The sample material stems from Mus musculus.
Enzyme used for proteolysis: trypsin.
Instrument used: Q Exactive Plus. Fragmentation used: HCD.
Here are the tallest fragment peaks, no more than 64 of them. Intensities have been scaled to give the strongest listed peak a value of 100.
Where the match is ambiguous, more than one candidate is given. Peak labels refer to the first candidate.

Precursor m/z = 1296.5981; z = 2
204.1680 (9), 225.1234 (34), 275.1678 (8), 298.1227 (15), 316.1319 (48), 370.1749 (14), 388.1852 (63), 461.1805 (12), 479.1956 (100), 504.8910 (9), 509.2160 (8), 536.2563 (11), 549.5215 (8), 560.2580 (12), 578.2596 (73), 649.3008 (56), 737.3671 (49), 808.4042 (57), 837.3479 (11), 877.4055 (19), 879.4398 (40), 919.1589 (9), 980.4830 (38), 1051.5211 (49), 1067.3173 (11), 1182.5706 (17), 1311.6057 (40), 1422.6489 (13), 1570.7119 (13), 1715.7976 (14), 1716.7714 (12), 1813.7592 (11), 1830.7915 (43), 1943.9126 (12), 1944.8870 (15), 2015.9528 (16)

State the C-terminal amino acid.
K = lysine.

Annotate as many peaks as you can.
737.3671 y7
808.4042 y8
879.4398 y9
980.4830 y10
1051.5211 y11
1182.5706 y12
1311.6057 y13
1715.7976 y16
1830.7915 y17
1943.9126 y18
316.1319 b2
479.1956 b3
578.2596 b4
649.3008 b5
877.4055 b7
1422.6489 y14-NH3
1813.7592 y17-NH3
298.1227 b2-H2O
461.1805 b3-H2O
560.2580 b4-H2O

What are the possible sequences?
(ac)-LC(cam)YVALDFEQEMATAASSSSLEK
Probability: 90%